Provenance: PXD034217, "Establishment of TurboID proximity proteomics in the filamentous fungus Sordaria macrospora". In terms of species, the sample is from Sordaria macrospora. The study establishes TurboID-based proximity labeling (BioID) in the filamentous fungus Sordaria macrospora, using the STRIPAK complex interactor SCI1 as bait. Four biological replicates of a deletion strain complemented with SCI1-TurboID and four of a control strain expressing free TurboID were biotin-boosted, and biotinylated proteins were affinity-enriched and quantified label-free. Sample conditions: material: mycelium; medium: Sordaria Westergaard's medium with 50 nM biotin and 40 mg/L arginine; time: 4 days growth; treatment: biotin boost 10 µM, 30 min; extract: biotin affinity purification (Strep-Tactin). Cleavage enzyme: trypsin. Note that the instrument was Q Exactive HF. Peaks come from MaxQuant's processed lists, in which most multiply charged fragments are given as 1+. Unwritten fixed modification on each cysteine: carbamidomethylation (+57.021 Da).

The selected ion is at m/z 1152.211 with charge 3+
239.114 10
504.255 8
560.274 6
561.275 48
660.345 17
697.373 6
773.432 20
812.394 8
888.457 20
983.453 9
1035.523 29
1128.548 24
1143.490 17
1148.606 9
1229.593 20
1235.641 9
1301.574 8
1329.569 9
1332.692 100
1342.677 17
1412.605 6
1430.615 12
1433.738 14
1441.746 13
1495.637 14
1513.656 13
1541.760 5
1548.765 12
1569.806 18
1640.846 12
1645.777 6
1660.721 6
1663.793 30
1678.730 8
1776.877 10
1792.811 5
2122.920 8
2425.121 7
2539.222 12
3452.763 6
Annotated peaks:
504.26: y4
561.28: y5 +G
660.35: y6 +V
773.43: y7 +L
888.46: y8 +D
1035.52: y9 +F
1148.61: y10 +L
1235.64: y11 +S
1332.69: y12 +P
1433.74: y13 +T
1548.77: y14 +D
1663.79: y15 +D
1776.88: y16 +I
239.11: b2 +TH
697.37: b6
812.39: b7 +D
983.45: b9 +GN
1143.49: b10 +C
1329.57: b11 +W
1430.62: b12 +T
1678.73: b14 +TF
2122.92: b18
1645.78: y15-18
1412.61: b12-18
1513.66: b13-18
1660.72: b14-18
1301.57: a11
560.27: PSLFD internal
Suggested sequence: THPTFIDGNCWTTFIDDTPSLFDLVGSQNR
Assignment confidence: 99%
Modified residues: only the fixed ones; Formula: C153H224N40O50S; Intensity explained: 75%; Source protein: Pyruvate carboxylase (SMACR_05967, A0A8S8ZUM7); Order not shown by the fragments: T1-H2, P3-I6, G8-N9, T13-F14, S27-R30